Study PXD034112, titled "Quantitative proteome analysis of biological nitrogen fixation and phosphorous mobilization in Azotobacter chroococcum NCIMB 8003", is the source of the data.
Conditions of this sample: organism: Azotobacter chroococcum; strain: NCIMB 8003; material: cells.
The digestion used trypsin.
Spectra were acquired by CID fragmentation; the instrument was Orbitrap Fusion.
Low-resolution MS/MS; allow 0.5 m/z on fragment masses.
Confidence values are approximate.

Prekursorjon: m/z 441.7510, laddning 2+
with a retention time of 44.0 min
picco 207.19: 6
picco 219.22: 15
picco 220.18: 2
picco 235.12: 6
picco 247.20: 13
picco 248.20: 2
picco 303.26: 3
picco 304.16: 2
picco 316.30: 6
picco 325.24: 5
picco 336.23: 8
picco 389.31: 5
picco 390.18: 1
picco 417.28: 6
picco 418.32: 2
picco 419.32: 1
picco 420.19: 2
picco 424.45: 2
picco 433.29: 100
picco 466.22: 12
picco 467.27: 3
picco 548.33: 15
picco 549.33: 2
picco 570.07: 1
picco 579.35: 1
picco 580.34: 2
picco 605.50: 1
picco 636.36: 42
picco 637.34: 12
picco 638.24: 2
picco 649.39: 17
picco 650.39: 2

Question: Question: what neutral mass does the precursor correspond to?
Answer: 881.487 Da, where the mass equals 2 times (m/z − 1.00728).

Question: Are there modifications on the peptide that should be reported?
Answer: Modifications to report: none.

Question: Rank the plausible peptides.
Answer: FVGIYGAR
Reliability: 99%

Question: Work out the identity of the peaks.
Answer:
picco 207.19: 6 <?>
picco 219.22: 15 <a2>
picco 220.18: 2 <?>
picco 235.12: 6 <?>
picco 247.20: 13 <b2>
picco 248.20: 2 <?>
picco 303.26: 3 <y3>
picco 304.16: 2 <?>
picco 316.30: 6 <?>
picco 325.24: 5 <?>
picco 336.23: 8 <?>
picco 389.31: 5 <a4>
picco 390.18: 1 <?>
picco 417.28: 6 <b4>
picco 418.32: 2 <b4 isotope>
picco 419.32: 1 <?>
picco 420.19: 2 <?>
picco 424.45: 2 <?>
picco 433.29: 100 <?>
picco 466.22: 12 <y4>
picco 467.27: 3 <y4 isotope>
picco 548.33: 15 <?>
picco 549.33: 2 <?>
picco 570.07: 1 <?>
picco 579.35: 1 <?>
picco 580.34: 2 <b5>
picco 605.50: 1 <?>
picco 636.36: 42 <y6>
picco 637.34: 12 <?>
picco 638.24: 2 <?>
picco 649.39: 17 <?>
picco 650.39: 2 <?>

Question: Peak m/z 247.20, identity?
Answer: Peak at m/z 247.20, assigned b2: the first 2 residues (FV), charge 1+.

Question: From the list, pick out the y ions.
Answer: y3, y4 and y6.

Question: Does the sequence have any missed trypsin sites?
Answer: Missed sites: 0.

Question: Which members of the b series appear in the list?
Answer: b2, b4 and b5.